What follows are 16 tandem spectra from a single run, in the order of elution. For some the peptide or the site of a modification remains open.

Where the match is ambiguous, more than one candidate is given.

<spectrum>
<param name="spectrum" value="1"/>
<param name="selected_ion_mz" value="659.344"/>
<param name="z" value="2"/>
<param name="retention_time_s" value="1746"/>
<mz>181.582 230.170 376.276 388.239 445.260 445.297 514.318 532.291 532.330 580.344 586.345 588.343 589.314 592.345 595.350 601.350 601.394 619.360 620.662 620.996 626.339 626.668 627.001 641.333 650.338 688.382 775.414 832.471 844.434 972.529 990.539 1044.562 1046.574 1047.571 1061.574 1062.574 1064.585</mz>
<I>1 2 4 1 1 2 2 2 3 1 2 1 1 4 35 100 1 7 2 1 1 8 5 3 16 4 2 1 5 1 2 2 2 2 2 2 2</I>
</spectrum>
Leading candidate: (tmt)-GTGSGVSS(ph)K(tmt) 0.98
Assigned peaks: 230.170 is intact tag, 376.276 is y(1), 388.239 is b(2), 445.260 is b(3), 445.297 is y(2)-98, 532.291 is b(4), 532.330 is y(3)-98, 589.314 is b(5), 650.338 is parent-18^2+, 688.382 is b(6), 775.414 is b(7), 832.471 is y(7)-98, 844.434 is b(8)-98

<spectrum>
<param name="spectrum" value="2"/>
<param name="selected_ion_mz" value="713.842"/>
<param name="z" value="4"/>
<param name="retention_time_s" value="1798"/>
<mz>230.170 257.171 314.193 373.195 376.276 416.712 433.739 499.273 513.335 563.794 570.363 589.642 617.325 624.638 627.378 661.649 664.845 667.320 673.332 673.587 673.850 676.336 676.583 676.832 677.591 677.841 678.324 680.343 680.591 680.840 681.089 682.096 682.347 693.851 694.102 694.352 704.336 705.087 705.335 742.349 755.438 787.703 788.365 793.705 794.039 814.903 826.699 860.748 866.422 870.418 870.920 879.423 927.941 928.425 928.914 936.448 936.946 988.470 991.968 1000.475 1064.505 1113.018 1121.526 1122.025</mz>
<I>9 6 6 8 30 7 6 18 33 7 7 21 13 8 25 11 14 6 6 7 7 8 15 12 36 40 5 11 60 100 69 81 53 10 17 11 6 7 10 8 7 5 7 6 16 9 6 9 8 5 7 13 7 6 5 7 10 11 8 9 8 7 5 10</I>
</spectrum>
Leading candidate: (tmt)-SYHQSSS(ph)LRQNEENQQNHK(tmt) 0.50; else (tmt)-SYHQSS(ph)SLRQNEENQQNHK(tmt) 0.40; else (tmt)-SYHQS(ph)SSLRQNEENQQNHK(tmt) 0.10
Assigned peaks, taking the likeliest candidate: 230.170 is intact tag, 257.171 is y(2)^2+, 314.193 is y(3)^2+, 373.195 is b(4)^2+, 376.276 is y(1), 416.712 is b(5)^2+, 433.739 is y(5)-17^2+, 499.273 is y(6)^2+, 513.335 is y(2), 563.794 is y(7)^2+, 589.642 is y(12)^3+, 617.325 is b(3), 627.378 is y(3), 676.336 is y(9)-18^2+, 676.832 is y(9)-18^2+ isotope, 678.324 is b(9)^2+, 742.349 is b(10)^2+, 755.438 is y(4), 814.903 is b(12)-98^2+, 879.423 is b(13)-98^2+, 936.448 is b(14)-98^2+, 936.946 is b(14)-98^2+ isotope, 988.470 is b(7)-98, 1000.475 is b(15)-98^2+, 1064.505 is b(16)-98^2+, 1121.526 is b(17)-98^2+, 1122.025 is b(17)-98^2+ isotope

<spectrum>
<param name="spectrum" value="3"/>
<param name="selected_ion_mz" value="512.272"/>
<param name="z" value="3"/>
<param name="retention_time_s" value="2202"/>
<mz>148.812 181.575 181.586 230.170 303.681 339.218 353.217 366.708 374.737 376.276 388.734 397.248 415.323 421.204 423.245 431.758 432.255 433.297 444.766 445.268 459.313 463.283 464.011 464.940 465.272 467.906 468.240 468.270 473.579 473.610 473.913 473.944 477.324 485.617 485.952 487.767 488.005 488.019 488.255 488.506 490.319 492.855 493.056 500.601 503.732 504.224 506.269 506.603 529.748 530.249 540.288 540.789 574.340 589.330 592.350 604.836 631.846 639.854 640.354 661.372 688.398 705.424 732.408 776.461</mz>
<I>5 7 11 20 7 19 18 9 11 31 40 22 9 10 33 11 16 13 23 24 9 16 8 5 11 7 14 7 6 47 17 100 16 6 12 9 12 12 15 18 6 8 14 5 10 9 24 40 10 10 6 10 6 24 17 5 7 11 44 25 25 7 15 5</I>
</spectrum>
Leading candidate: (tmt)-RGYVAS(ph)DTK(tmt) 0.99
Assigned peaks: 230.170 is intact tag, 303.681 is b(3)^2+, 353.217 is b(4)^2+, 366.708 is y(5)-98^2+, 376.276 is y(1), 388.734 is b(5)^2+, 423.245 is b(6)-98^2+, 459.313 is y(2)-18, 477.324 is y(2), 506.269 is parent-18^3+, 506.603 is parent-18^3+ isotope, 529.748 is b(7)^2+, 530.249 is b(7)^2+ isotope, 574.340 is y(3)-18, 589.330 is b(3)-17, 592.350 is y(3), 661.372 is y(4)-98, 688.398 is b(4)-17, 705.424 is b(4), 732.408 is y(5)-98, 776.461 is b(5)

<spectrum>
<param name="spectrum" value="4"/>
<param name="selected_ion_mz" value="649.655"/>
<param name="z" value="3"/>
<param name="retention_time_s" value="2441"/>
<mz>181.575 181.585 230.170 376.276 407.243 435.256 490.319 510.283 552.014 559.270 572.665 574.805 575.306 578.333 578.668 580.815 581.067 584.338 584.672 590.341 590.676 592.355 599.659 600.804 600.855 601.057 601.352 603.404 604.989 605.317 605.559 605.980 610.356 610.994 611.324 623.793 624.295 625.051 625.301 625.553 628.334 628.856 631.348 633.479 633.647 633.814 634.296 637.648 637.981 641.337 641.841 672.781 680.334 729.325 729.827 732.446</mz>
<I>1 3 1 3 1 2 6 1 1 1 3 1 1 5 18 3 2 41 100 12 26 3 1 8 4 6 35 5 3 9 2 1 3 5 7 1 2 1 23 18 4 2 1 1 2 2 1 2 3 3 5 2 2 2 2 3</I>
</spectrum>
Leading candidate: (tmt)-RGS(ph)TLSS(ph)HEINK(tmt) 0.35; else (tmt)-RGSTLS(ph)S(ph)HEINK(tmt) 0.25; else (tmt)-RGST(ph)LSS(ph)HEINK(tmt) 0.20; else (tmt)-RGS(ph)TLS(ph)SHEINK(tmt) 0.05
Assigned peaks, taking the likeliest candidate: 230.170 is intact tag, 376.276 is y(1), 407.243 is b(6)-98^2+, 435.256 is y(5)^2+, 490.319 is y(2), 559.270 is b(8)-98^2+, 603.404 is y(3), 623.793 is b(9)-98^2+, 624.295 is b(9)-98^2+ isotope, 672.781 is b(9)^2+, 680.334 is b(10)-98^2+, 729.325 is b(10)^2+, 729.827 is b(10)^2+ isotope, 732.446 is y(4)

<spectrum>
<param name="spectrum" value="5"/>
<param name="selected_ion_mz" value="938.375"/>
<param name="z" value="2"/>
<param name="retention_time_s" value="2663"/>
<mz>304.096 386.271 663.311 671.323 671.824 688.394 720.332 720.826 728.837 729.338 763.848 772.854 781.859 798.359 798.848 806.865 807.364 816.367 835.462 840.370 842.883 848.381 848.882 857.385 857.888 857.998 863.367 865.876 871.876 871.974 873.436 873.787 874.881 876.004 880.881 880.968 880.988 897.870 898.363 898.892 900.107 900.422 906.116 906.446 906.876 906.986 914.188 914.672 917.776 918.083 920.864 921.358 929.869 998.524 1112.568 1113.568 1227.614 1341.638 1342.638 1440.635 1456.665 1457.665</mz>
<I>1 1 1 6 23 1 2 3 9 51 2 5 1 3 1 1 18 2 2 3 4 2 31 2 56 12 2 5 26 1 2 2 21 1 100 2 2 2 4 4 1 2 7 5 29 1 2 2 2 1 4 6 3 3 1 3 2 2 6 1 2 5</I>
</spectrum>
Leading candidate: (tmt)-RTSNFYNNDDSS(ph)M(ox) 0.60; else (tmt)-RTSNFYNNDDS(ph)SM(ox) 0.30
Assigned peaks, taking the likeliest candidate: 386.271 is b(1), 671.323 is b(9)^2+, 688.394 is b(4), 728.837 is b(10)^2+, 806.865 is b(12)-98^2+, 835.462 is b(5), 929.869 is parent-17^2+, 998.524 is b(6), 1112.568 is b(7), 1341.638 is b(9), 1456.665 is b(10)

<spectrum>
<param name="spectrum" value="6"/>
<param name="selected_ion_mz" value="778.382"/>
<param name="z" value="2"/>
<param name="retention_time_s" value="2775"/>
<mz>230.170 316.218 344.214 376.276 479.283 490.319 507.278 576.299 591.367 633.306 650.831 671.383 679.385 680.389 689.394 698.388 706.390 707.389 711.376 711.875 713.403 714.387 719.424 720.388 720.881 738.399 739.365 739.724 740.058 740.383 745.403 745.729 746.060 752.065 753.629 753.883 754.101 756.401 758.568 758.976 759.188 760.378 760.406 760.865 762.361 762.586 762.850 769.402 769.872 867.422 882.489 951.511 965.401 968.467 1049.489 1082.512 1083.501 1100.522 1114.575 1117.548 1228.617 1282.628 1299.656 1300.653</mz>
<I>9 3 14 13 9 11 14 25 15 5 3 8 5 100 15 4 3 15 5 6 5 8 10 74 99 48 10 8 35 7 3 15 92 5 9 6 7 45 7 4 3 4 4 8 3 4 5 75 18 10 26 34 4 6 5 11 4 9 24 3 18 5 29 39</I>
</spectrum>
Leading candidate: (tmt)-NYS(ph)YQTNK(tmt) 0.99
Assigned peaks: 230.170 is intact tag, 316.218 is a(1), 344.214 is b(1), 376.276 is y(1), 479.283 is a(2), 490.319 is y(2), 507.278 is b(2), 576.299 is b(3)-98, 591.367 is y(3), 719.424 is y(4), 739.365 is b(4)-98, 769.872 is parent-17^2+, 867.422 is b(5)-98, 882.489 is y(5), 951.511 is y(6)-98, 965.401 is b(5), 968.467 is b(6)-98, 1049.489 is y(6), 1082.512 is b(7)-98, 1114.575 is y(7)-98

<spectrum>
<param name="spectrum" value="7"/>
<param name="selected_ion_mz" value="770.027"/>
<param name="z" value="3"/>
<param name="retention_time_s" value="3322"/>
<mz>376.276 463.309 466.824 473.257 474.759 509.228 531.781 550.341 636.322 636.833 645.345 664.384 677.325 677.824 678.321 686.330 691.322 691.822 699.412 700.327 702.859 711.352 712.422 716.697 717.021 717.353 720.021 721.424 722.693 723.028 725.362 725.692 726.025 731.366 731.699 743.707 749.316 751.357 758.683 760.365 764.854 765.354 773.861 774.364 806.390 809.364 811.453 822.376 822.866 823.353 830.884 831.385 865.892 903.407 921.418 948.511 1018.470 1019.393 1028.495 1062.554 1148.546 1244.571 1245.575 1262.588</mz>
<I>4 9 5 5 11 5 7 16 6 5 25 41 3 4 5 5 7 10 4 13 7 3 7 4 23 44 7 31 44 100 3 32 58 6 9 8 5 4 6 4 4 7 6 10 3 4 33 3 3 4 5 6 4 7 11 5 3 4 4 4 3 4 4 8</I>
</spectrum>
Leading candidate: (tmt)-NEYTS(ph)DNINHFNSSK(tmt) 0.60; else (tmt)-NEYT(ph)SDNINHFNSSK(tmt) 0.40
Assigned peaks, taking the likeliest candidate: 376.276 is y(1), 463.309 is y(2), 473.257 is b(2), 474.759 is y(6)^2+, 531.781 is y(7)^2+, 550.341 is y(3), 636.322 is b(3), 636.833 is y(9)-17^2+, 645.345 is y(9)^2+, 664.384 is y(4), 700.327 is b(10)-98^2+, 702.859 is y(10)^2+, 749.316 is b(10)^2+, 773.861 is b(11)-98^2+, 774.364 is b(11)-98^2+ isotope, 806.390 is b(5)-98, 811.453 is y(5), 830.884 is b(12)-98^2+, 831.385 is b(12)-98^2+ isotope, 921.418 is b(6)-98, 948.511 is y(6), 1019.393 is b(6), 1062.554 is y(7), 1148.546 is b(8)-98, 1262.588 is b(9)-98

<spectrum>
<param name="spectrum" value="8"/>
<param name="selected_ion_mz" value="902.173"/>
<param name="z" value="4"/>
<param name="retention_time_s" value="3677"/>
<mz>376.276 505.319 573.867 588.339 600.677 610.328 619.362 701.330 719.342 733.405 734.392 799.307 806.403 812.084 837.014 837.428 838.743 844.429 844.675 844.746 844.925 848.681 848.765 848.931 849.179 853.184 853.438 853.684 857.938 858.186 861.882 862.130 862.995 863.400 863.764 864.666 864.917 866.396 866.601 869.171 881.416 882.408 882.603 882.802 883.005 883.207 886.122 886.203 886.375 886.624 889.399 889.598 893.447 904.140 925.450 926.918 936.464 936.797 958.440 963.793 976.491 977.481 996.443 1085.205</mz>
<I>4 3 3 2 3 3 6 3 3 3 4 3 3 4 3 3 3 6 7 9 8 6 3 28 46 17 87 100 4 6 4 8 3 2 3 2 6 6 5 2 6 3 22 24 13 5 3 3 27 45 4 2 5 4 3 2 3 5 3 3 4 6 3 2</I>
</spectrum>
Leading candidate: (tmt)-EASSDK(tmt)VS(ph)K(tmt)ES(ph)FNEEDNENNEK(tmt) 0.60; else (tmt)-EAS(ph)SDK(tmt)VSK(tmt)ES(ph)FNEEDNENNEK(tmt) 0.10; else (tmt)-EAS(ph)SDK(tmt)VS(ph)K(tmt)ESFNEEDNENNEK(tmt) 0.10; else (tmt)-EASS(ph)DK(tmt)VSK(tmt)ES(ph)FNEEDNENNEK(tmt) 0.05
Assigned peaks, taking the likeliest candidate: 376.276 is y(1), 505.319 is y(2), 588.339 is b(7)^2+, 610.328 is b(10)^3+, 619.362 is y(3), 701.330 is b(5)-18, 719.342 is b(5), 733.405 is y(4), 976.491 is y(6), 996.443 is b(19)^3+

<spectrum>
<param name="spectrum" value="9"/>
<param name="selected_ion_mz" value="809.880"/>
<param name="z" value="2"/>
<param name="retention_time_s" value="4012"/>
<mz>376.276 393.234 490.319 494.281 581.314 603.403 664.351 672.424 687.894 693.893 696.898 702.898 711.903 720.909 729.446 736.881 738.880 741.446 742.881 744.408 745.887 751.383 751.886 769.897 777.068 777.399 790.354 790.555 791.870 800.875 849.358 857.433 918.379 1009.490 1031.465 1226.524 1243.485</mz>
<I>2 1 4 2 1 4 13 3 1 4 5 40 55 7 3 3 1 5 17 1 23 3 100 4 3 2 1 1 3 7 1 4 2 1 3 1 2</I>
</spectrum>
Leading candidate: (tmt)-YTST(ph)SS(ph)LNK(tmt) 0.85; else (tmt)-YTS(ph)TSS(ph)LNK(tmt) 0.05; else (tmt)-YTSTS(ph)S(ph)LNK(tmt) 0.05
Assigned peaks, taking the likeliest candidate: 376.276 is y(1), 393.234 is b(1), 490.319 is y(2), 494.281 is b(2), 581.314 is b(3), 603.403 is y(3), 664.351 is b(4)-98, 672.424 is y(4)-98, 751.383 is b(5)-98, 800.875 is parent-18^2+, 849.358 is b(5), 857.433 is y(5), 918.379 is b(6)-98, 1031.465 is b(7)-98, 1226.524 is y(8), 1243.485 is b(8)

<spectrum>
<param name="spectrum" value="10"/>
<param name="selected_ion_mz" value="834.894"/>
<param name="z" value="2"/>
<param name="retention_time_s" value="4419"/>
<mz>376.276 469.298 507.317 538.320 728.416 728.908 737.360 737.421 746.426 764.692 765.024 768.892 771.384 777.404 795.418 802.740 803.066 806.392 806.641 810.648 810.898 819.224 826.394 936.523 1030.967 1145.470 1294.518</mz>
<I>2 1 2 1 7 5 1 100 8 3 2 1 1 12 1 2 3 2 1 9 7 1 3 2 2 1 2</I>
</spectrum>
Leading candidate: (tmt)-AVS(ph)S(ph)NNTVMK(tmt) 0.50; else (tmt)-AVS(ph)SNNT(ph)VMK(tmt) 0.30; else (tmt)-AVSS(ph)NNT(ph)VMK(tmt) 0.05
Assigned peaks, taking the likeliest candidate: 376.276 is y(1), 469.298 is b(3)-98, 507.317 is y(2), 826.394 is parent-17^2+, 1145.470 is b(8)-17

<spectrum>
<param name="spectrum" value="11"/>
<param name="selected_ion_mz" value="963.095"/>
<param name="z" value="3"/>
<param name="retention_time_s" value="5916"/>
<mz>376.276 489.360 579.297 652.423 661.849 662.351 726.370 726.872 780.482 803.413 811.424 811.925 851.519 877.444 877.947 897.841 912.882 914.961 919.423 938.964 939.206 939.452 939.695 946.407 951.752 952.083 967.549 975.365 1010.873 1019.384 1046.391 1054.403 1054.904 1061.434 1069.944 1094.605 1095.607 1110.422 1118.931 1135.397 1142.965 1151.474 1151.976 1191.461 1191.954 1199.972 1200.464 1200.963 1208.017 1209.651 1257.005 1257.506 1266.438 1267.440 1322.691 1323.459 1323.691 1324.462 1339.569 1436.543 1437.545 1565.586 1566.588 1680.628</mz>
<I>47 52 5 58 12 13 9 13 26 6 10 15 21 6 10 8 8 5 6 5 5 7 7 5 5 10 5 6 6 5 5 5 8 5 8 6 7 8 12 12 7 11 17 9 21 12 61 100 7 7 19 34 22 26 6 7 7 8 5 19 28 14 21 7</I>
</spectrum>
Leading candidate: (tmt)-GYES(ph)DNC(cam)MGLENNQDAQYLK(tmt) 0.70; else (tmt)-GY(ph)ESDNC(cam)MGLENNQDAQYLK(tmt) 0.25
Assigned peaks, taking the likeliest candidate: 376.276 is y(1), 489.360 is y(2), 579.297 is b(3), 652.423 is y(3), 661.849 is y(9)^2+, 662.351 is y(9)^2+ isotope, 726.370 is y(10)^2+, 726.872 is y(10)^2+ isotope, 780.482 is y(4), 811.424 is y(12)^2+, 811.925 is y(12)^2+ isotope, 851.519 is y(5), 975.365 is b(6), 1094.605 is y(7), 1095.607 is y(7) isotope, 1135.397 is b(7), 1266.438 is b(8), 1267.440 is b(8) isotope, 1322.691 is y(9), 1323.459 is b(9), 1323.691 is y(9) isotope, 1324.462 is b(9) isotope, 1436.543 is b(10), 1437.545 is b(10) isotope, 1565.586 is b(11), 1566.588 is b(11) isotope

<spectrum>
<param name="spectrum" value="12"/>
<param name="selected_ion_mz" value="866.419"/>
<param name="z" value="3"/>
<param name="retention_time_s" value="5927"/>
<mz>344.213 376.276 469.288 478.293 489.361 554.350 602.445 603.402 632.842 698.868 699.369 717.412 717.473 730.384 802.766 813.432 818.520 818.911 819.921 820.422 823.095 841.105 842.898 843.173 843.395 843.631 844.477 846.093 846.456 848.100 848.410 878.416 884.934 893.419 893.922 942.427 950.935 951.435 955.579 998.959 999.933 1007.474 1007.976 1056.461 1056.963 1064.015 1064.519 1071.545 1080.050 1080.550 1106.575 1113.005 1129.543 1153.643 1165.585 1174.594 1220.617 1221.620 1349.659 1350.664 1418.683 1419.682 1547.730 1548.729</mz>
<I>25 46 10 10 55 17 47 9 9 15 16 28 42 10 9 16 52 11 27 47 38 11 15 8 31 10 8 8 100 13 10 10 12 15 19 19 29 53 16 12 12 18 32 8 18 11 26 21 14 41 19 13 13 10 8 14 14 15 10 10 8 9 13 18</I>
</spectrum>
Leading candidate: (tmt)-ELEEIHIDS(ph)M(ox)DEEVNIK(tmt) 0.55
Assigned peaks: 376.276 is y(1), 489.361 is y(2), 603.402 is y(3), 730.384 is b(4), 998.959 is y(14)^2+

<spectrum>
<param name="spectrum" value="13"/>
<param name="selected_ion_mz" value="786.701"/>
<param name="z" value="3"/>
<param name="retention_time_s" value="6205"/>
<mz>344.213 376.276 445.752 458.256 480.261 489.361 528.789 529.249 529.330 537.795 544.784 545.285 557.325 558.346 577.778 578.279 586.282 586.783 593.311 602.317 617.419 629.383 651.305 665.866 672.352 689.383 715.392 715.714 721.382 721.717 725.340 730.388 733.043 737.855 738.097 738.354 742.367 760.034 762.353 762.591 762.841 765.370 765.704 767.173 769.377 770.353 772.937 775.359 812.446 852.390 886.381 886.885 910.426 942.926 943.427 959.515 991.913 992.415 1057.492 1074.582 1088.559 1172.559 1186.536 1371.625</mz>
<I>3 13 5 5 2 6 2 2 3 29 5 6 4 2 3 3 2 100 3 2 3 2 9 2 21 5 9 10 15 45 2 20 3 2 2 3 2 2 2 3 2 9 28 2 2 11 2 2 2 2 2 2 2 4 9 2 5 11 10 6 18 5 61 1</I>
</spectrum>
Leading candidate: (tmt)-SIQAS(ph)NFEPSGS(ph)M(ox)QLK(tmt) 0.90; else (tmt)-SIQAS(ph)NFEPS(ph)GSM(ox)QLK(tmt) 0.05
Assigned peaks, taking the likeliest candidate: 376.276 is y(1), 445.752 is y(6)-98^2+, 489.361 is y(2), 529.249 is y(7)-18^2+, 537.795 is y(8)-98^2+, 558.346 is b(3), 577.778 is y(8)-18^2+, 578.279 is y(8)-18^2+ isotope, 586.783 is y(8)^2+, 602.317 is y(9)-98^2+, 617.419 is y(3), 629.383 is b(4), 651.305 is y(9)^2+, 765.370 is parent-64^3+, 812.446 is b(6)-98, 910.426 is b(6), 959.515 is b(7)-98, 1057.492 is b(7), 1074.582 is y(8)-98, 1088.559 is b(8)-98, 1172.559 is y(8), 1186.536 is b(8)

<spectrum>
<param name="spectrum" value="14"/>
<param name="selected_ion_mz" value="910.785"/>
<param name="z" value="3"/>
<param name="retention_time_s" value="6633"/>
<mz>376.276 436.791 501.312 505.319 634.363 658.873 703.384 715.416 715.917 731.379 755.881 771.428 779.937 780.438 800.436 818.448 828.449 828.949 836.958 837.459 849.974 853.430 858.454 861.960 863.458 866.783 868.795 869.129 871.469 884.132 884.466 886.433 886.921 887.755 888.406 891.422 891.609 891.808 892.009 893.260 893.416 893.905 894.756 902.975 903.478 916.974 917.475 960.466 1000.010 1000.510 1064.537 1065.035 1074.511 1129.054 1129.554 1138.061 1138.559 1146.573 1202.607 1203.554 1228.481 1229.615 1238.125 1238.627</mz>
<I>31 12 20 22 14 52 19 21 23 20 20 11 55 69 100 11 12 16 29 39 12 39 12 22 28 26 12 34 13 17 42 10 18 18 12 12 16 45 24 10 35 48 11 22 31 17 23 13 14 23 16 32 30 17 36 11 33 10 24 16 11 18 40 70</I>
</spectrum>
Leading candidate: (tmt)-K(tmt)REEWEIENC(cam)PS(ph)EEK(tmt) 0.99
Assigned peaks: 376.276 is y(1), 436.791 is b(3)^2+, 501.312 is b(4)^2+, 505.319 is y(2), 634.363 is y(3), 658.873 is b(6)^2+, 703.384 is y(4)-98, 715.416 is b(7)^2+, 715.917 is b(7)^2+ isotope, 771.428 is b(8)-17^2+, 779.937 is b(8)^2+, 780.438 is b(8)^2+ isotope, 800.436 is y(5)-98, 828.449 is b(9)-17^2+, 828.949 is b(9)-17^2+ isotope, 836.958 is b(9)^2+, 837.459 is b(9)^2+ isotope, 916.974 is b(10)^2+, 917.475 is b(10)^2+ isotope, 960.466 is y(6)-98, 1000.010 is b(12)-98^2+, 1000.510 is b(12)-98^2+ isotope, 1064.537 is b(13)-98^2+, 1065.035 is b(13)-98^2+ isotope, 1074.511 is y(7)-98, 1129.054 is b(14)-98^2+, 1129.554 is b(14)-98^2+ isotope, 1203.554 is y(8)-98

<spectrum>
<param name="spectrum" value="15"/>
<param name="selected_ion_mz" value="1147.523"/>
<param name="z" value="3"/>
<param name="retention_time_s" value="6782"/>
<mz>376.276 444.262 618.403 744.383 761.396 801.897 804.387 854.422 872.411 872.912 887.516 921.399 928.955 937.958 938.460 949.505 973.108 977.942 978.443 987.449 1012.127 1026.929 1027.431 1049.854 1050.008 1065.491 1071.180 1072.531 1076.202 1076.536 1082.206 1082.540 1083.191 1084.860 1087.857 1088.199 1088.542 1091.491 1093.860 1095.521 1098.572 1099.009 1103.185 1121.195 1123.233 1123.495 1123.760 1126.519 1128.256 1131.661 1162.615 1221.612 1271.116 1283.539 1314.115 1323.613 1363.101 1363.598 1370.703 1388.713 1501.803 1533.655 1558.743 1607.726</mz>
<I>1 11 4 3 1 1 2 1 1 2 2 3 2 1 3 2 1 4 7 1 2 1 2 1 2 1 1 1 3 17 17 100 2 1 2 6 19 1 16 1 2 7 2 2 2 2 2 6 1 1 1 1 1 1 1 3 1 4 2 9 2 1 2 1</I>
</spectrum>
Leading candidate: (tmt)-ERC(cam)ES(ph)SFYRS(ph)FTLPENVSEDEIK(tmt) 0.20; else (tmt)-ERC(cam)ESSFYRS(ph)FT(ph)LPENVSEDEIK(tmt) 0.20; else (tmt)-ERC(cam)ESS(ph)FYRS(ph)FTLPENVSEDEIK(tmt) 0.15; else (tmt)-ERC(cam)ES(ph)S(ph)FYRSFTLPENVSEDEIK(tmt) 0.15
Assigned peaks, taking the likeliest candidate: 376.276 is y(1), 618.403 is y(3), 804.387 is b(4), 921.399 is b(12)-98^2+, 949.505 is y(6), 977.942 is b(13)-98^2+, 978.443 is b(13)-98^2+ isotope, 1026.929 is b(13)^2+, 1027.431 is b(13)^2+ isotope, 1162.615 is y(8), 1363.101 is b(20)-98^2+, 1370.703 is y(10)-18, 1388.713 is y(10), 1501.803 is y(11)

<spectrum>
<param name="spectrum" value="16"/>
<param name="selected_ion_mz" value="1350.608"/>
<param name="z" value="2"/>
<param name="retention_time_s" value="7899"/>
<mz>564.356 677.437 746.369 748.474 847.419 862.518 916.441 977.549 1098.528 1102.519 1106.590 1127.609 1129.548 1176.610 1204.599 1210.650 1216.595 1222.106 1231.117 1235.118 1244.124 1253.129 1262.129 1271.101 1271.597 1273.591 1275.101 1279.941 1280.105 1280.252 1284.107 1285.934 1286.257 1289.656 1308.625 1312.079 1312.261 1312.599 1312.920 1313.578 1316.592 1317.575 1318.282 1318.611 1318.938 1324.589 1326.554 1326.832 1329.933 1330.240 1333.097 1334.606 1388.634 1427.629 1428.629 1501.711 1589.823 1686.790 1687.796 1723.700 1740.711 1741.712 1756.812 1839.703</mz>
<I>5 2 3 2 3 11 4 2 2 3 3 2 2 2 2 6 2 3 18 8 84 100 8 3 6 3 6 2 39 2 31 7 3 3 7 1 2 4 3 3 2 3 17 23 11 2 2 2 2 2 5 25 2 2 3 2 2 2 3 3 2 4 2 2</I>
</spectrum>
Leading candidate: (tmt)-LEC(cam)NTS(ph)WINS(ph)EDNALSTK(tmt) 0.90
Assigned peaks: 564.356 is y(3), 677.437 is y(4), 746.369 is b(4), 748.474 is y(5), 847.419 is b(5), 862.518 is y(6), 916.441 is b(6)-98, 977.549 is y(7), 1102.519 is b(7)-98, 1106.590 is y(8), 1273.591 is y(9), 1289.656 is y(10)-98, 1313.578 is b(8), 1427.629 is b(9), 1428.629 is b(9) isotope, 1686.790 is y(12), 1687.796 is y(12) isotope, 1740.711 is b(12)-98

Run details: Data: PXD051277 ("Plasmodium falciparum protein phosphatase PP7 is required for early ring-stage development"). Biological source: Plasmodium falciparum 3D7. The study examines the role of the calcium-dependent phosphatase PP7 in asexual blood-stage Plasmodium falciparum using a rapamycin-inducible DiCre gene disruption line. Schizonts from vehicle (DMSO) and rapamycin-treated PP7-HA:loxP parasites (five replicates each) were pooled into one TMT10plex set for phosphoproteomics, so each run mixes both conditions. Experimental condition: strain: 3D7 DiCre PP7-HA:loxP; material: schizonts (saponin-lysed parasite pellet); medium: RPMI 1640 with Albumax II in human erythrocytes; extract: SMOAC phosphopeptide enrichment, basic reversed-phase fractionation; tmt channels: vehicle (DMSO) vs rapamycin-induced PP7 disruption, 5 each; fraction: fraction 4. Cleavage enzyme: trypsin. Instrument and fragmentation method: Orbitrap Eclipse, CID.